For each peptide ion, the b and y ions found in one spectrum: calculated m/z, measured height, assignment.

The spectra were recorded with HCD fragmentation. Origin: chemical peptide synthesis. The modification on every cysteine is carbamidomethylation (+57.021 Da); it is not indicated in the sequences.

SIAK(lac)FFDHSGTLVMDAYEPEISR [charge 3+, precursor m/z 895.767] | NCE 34
175.119 100 y1
201.123 41 b2
262.151 10 y2
272.160 14 b3
375.235 10 y3
601.330 71 y5
730.373 14 y6
834.401 56 y15^2
893.436 31 y7
964.473 24 y8
1018.499 16 b8
1042.985 12 b18^2
1079.500 34 y9
1105.531 99 b9
1107.512 27 y19^2
1210.541 13 y10
1263.600 16 b11

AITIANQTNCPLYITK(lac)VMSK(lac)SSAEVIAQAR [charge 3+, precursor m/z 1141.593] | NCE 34
175.119 44 y1
185.128 10 b2
246.156 15 y2
286.176 26 b3
374.215 32 y3
399.260 8 b4
445.252 64 y4
558.336 33 y5
657.404 29 y6
786.447 36 y7
857.484 26 y8
944.516 66 y9
1031.548 100 y10
1231.664 27 y11
1318.696 57 y12
1449.737 64 y13
1548.805 27 y14

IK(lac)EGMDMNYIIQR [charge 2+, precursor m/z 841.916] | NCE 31
175.119 100 y1
303.178 99 y2
314.207 56 b2
416.262 24 y3
469.250 21 y7^2
500.271 5 b4
529.346 16 y4
634.289 4 b10^2
692.409 2 y5
806.452 18 y6
937.492 18 y7
1052.519 16 y8
1154.486 3 b9
1183.560 6 y9
1240.581 40 y10
1267.570 1 b10
1369.624 88 y11

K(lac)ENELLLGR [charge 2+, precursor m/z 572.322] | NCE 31
175.119 85 y1
232.140 70 y2
330.166 40 b2
343.671 3 b5^2
345.224 24 y3
400.213 1 b6^2
444.209 18 b3
458.309 36 y4
571.393 28 y5
686.336 2 b5
700.435 24 y6
799.420 3 b6
814.478 100 y7
912.504 3 b7
943.521 62 y8